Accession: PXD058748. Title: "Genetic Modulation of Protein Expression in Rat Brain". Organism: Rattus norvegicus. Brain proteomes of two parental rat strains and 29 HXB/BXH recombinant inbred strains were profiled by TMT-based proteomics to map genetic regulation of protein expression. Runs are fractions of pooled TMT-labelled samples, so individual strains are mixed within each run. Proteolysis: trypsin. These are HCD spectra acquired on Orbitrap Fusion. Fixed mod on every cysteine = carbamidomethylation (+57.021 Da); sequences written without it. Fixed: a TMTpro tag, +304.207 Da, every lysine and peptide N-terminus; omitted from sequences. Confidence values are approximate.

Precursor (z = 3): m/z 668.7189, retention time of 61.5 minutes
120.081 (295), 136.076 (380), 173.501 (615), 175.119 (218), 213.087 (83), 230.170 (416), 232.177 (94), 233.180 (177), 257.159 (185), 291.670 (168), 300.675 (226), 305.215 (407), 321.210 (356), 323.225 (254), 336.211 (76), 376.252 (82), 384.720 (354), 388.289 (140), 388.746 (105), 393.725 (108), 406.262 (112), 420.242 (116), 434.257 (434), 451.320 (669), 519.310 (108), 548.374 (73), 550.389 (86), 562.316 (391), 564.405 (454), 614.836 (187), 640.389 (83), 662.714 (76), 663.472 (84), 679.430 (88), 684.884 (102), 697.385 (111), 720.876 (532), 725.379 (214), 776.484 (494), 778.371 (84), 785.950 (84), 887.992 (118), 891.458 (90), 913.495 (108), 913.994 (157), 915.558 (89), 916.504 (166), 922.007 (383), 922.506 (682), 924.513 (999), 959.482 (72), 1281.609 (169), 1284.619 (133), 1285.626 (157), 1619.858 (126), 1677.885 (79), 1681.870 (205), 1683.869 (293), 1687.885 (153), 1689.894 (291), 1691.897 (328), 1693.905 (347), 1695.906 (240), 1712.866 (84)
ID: EQYFSLRPDLK
Estimated confidence: very strong
Mods: only the fixed ones | Backbone bonds with an ion: 8 of 10 | Protein: Polypeptide N-acetylgalactosaminyltransferase 11 (Galnt11, Q6P6V1) | Taxon: Rattus norvegicus | Observed mass: 2003.135 Da | Order not fixed by the main ion series: F4-S5, L6-R7
Assignments:
120.081 295 F immonium
136.076 380 Y immonium
173.501 615 none
175.119 218 none
213.087 83 none
230.170 416 none
232.177 94 none
233.180 177 none
257.159 185 none
291.670 168 none
300.675 226 none
305.215 407 whole tag
321.210 356 none
323.225 254 none
336.211 76 none
376.252 82 none
384.720 354 none
388.289 140 none
388.746 105 y4++
393.725 108 none
406.262 112 a1
420.242 116 none
434.257 434 b1
451.320 669 y1
519.310 108 none
548.374 73 none
550.389 86 none
562.316 391 b2
564.405 454 y2
614.836 187 b7++
640.389 83 y8++
662.714 76 parent-H2O+++
663.472 84 none
679.430 88 y3
684.884 102 none
697.385 111 a3
720.876 532 b9++
725.379 214 b3
776.484 494 y4
778.371 84 none
785.950 84 y10++
887.992 118 none
891.458 90 none
913.495 108 none
913.994 157 none
915.558 89 y5-NH3
916.504 166 none
922.007 383 none
922.506 682 none
924.513 999 none
959.482 72 b5
1281.609 169 none
1284.619 133 none
1285.626 157 none
1619.858 126 none
1677.885 79 none
1681.870 205 none
1683.869 293 none
1687.885 153 none
1689.894 291 none
1691.897 328 none
1693.905 347 none
1695.906 240 none
1712.866 84 none